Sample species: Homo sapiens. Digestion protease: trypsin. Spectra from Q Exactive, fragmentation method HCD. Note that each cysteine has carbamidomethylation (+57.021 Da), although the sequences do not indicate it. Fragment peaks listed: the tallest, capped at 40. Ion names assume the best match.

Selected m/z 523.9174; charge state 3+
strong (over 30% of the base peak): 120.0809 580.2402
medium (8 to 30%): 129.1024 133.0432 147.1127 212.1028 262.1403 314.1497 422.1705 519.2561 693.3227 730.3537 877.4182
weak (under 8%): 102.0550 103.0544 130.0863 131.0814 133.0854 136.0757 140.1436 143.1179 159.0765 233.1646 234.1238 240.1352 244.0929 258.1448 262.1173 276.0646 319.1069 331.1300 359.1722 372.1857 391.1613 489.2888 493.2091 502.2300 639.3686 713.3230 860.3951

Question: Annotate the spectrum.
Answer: y1 +K 147.1127; y2 +D 262.1403; y3 +C 422.1705; y4 +A 493.2091; y5 +S 580.2402; y6 +L 693.3227; b2 +KE 258.1448; b3 +N 372.1857; b4 +F 519.2561; b6 +PN 730.3537; b7 +F 877.4182; y1-H2O 129.1024; y1-NH3 130.0863; b2-H2O 240.1352; b4-NH3 502.2300; b6-NH3 713.3230; b7-NH3 860.3951; int SA-CO 131.0814; int SA 159.0765; int PN 212.1028; int NF-CO 234.1238; int EN 244.0929; int NF 262.1173; int CD 276.0646; int SAC 319.1069; int NFP 359.1722; int ENF 391.1613; Imm-E 102.0550; Imm-F 120.0809; Imm-C(cam) 133.0432

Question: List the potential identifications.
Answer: KENFPNFLSACDK
Certainty: 99%

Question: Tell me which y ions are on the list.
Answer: y1, y2, y3, y4, y5 and y6.

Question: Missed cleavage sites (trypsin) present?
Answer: 1 (after K1).